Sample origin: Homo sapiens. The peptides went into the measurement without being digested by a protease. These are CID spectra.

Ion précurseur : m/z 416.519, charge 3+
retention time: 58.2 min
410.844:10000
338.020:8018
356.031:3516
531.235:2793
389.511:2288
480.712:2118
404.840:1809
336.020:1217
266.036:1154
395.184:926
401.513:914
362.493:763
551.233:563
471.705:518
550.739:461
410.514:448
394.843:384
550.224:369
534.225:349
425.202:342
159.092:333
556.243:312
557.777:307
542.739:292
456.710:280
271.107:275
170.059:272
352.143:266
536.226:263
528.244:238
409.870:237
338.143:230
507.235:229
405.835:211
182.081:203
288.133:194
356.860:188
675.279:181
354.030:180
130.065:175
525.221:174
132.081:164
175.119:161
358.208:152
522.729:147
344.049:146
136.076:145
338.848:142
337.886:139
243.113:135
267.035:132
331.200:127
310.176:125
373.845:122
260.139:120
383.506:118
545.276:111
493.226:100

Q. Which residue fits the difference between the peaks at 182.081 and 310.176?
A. Subtraction gives 128.095, which matches the residue mass of lysine (K) (128.095).

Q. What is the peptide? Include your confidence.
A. {"WTEKM(ox)MDKY": "high"}

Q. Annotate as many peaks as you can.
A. 410.844 prec-NH3³⁺, 531.235 y_8²⁺, 480.712 y_7²⁺, 395.184 prec-CH4SO³⁺, 471.705 y_7-H2O²⁺, 410.514 prec-H2O³⁺, 425.202 y_3, 159.092 immonium W, 556.243 y_4, 352.143 y_5²⁺, 528.244 b_4-NH3, 338.143 b_5-NH3²⁺, 182.081 y_1, 288.133 b_2, 675.279 b_5-NH3, 525.221 b_8-NH3²⁺, 136.076 immonium Y, 310.176 y_2, 260.139 a_2, 545.276 b_4

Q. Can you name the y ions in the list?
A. y1, y2, y3, y4, y5, y7 and y8.

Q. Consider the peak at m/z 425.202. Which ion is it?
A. The peak at m/z 425.202 is assigned to y_3, which represents the last 3 residues (DKY), charge 1+.

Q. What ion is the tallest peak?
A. The ion observed at m/z 410.844 is prec-NH3³⁺. It represents the whole peptide after loss of ammonia.